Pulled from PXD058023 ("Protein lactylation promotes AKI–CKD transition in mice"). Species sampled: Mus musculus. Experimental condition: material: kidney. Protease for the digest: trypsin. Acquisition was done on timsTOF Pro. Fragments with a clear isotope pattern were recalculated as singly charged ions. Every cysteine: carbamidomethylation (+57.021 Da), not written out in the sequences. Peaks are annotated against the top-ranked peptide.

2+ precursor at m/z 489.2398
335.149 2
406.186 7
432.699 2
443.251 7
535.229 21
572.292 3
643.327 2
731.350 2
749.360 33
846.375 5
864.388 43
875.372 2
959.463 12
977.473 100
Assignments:
335.149  y2 +CR
406.186  y3 +A
535.229  y4 +E
749.360  y5 +K(hib)
864.388  y6 +D
432.699  y6^2
443.251  b3 +IDK(hib)
572.292  b4 +E
643.327  b5 +A
731.350  y5-H2O
846.375  y6-H2O
977.473  precursor
Rank 1: IDK(hib)EACR - 90%
Formula: C39H68N12O15S; Theoretical neutral mass: 976.4648 Da; Intensity explained: 94%; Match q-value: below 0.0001; Source protein: Coactosin-like protein (Cotl1, Q9CQI6); Residues: 5-11; Precursor neutral mass: 976.465 Da